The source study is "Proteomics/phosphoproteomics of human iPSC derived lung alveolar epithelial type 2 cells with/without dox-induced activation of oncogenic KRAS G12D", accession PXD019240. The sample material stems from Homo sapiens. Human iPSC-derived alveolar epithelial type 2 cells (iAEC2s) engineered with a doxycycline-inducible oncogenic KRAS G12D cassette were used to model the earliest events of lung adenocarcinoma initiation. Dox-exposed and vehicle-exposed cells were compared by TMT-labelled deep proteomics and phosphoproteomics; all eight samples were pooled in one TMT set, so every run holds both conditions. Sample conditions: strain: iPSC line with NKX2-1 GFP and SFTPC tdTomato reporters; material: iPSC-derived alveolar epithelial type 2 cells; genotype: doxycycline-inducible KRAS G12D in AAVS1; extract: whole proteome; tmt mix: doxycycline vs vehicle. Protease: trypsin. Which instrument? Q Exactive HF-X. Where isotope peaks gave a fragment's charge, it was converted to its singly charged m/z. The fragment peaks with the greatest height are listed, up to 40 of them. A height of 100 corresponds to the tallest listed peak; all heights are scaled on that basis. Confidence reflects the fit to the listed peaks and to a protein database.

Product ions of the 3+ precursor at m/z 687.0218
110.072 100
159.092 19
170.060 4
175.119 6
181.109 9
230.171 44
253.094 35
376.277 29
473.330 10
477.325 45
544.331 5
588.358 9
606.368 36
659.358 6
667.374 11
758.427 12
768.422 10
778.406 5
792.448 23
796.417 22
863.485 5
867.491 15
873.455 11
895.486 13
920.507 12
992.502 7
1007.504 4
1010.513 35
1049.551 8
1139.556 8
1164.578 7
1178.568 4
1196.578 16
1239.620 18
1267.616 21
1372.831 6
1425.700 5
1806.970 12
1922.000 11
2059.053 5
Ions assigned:
110.072: H immonium
477.325: y2
230.171: whole tag
606.368: y3
253.094: b2
1010.513: b7
376.277: y1
792.448: y4
796.417: b5
1267.616: b10
159.092: W immonium
1239.620: a10
1196.578: b9
867.491: a6
895.486: b6
920.507: y6
1806.970: y12
667.374: b4
1922.000: y13
768.422: a5
588.358: y3-H2O
1049.551: y7
1139.556: b8
992.502: b7-H2O
1164.578: y8
659.358: DGK(+229.16)E internal
2059.053: precursor
544.331: GK(+229.16)E internal
863.485: y5
778.406: b5-H2O
1178.568: b9-H2O
Proposed peptide: HDGK(+229.16)EVDEGAWETK(+229.16) - very strong
Chemical formula: C84[13C]8H141N21[15N]2O30 | Theoretical neutral mass: 2058.0424 Da | Bond coverage: 12 of 13 | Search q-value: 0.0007 | Protein: Protein LYRIC (MTDH, Q86UE4) | Species: Homo sapiens | Measured neutral mass: 2058.044 Da